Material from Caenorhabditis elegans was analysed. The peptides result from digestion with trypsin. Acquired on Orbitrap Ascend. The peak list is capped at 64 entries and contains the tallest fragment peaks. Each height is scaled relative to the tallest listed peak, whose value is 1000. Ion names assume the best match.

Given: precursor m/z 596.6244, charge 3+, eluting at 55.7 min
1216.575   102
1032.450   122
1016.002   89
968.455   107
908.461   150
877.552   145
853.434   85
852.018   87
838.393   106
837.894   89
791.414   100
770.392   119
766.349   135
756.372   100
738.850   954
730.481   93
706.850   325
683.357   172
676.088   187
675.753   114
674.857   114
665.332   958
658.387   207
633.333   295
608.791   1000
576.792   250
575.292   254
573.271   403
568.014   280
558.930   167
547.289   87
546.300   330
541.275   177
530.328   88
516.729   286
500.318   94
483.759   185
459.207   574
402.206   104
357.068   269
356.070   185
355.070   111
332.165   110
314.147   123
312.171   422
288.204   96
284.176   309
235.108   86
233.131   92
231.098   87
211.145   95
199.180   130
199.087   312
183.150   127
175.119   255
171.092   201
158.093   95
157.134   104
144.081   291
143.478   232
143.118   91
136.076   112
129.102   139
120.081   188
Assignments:
* 175.12 = y1+ +R
* 546.30 = y5+
* 683.36 = y6+ +H
* 770.39 = y7+ +S
* 1032.45 = y9+ +DM[Oxidation]
* 516.73 = y9++
* 573.27 = y10++ +L
* 1216.58 = y11+ +A
* 608.79 = y11++
* 665.33 = y12++ +I
* 459.21 = b3+ +[Formyl]-LWM
* 158.09 = y1-NH3+
* 968.46 = y9-CH4SO+
* 541.28 = y10-CH4SO++
* 576.79 = y11-CH4SO++
* 633.33 = y12-CH4SO++
* 853.43 = b7-H2O+
* 575.29 = p-CH4SO+++
Peptide call: [Formyl]-LWMIALDM[Oxidation]SHGINSR, moderate